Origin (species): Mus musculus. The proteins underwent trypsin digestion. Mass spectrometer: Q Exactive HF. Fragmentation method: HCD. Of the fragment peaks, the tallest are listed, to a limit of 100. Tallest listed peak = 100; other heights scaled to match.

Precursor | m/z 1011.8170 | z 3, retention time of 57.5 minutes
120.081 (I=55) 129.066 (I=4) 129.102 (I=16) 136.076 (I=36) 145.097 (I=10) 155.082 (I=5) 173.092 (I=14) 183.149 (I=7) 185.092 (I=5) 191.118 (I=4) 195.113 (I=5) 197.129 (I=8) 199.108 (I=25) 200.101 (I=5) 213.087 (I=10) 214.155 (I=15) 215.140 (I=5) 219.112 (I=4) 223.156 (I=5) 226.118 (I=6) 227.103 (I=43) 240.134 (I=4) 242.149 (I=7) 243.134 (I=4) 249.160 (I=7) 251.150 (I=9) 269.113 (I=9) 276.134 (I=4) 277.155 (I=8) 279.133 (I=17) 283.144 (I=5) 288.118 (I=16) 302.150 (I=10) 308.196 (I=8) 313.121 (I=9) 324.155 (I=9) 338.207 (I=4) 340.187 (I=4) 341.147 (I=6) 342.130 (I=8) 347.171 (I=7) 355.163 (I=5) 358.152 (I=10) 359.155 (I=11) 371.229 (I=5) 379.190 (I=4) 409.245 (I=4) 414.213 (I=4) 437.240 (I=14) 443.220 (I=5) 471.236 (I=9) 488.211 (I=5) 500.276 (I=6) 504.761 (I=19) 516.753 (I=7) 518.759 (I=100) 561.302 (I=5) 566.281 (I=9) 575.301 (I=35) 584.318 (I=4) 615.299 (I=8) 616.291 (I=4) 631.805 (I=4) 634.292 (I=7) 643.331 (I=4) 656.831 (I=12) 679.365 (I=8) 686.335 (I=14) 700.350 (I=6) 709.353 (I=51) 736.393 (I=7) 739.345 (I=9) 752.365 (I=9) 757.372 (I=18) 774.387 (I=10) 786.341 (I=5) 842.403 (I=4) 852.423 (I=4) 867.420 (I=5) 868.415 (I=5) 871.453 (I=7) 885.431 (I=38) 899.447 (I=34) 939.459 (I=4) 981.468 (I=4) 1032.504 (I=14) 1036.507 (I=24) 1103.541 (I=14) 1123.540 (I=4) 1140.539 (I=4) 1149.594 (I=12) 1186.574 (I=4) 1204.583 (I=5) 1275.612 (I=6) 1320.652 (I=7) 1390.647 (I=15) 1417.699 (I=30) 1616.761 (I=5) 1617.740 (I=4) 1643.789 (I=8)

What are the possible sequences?
#1 KEIEDAAQFATADPEPPLEELGYHIYS | 99%

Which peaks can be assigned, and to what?
immonium F 120.081, immonium Y 136.076, b(2)-H2O 240.134, y(2) 269.113, int TAD 288.118, int PPL 308.196, int PEP 324.155, int PLE 340.187, int DPE 342.130, int AQF 347.171, int GYH 358.152, int ATAD 359.155, b(3) 371.229, b(7)^2 379.190, int YHI 414.213, int EPPL 437.240, b(8)^2 443.220, int LGYH 471.236, b(4) 500.276, b(9)^2 516.753, int PPLEE 566.281, b(5) 615.299, int PPLEEL 679.365, b(6) 686.335, y(12)-H2O^2 700.350, y(12)^2 709.353, y(6) 739.345, b(7) 757.372, y(7) 852.423, b(8)-H2O 867.420, b(8) 885.431, y(8) 981.468, b(9) 1032.504, b(10) 1103.541, b(11)-H2O 1186.574, b(11) 1204.583, b(12) 1275.612, y(11) 1320.652, b(13) 1390.647, y(12) 1417.699, y(14) 1643.789

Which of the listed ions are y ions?
y2, y6, y7, y8, y11, y12 and y14.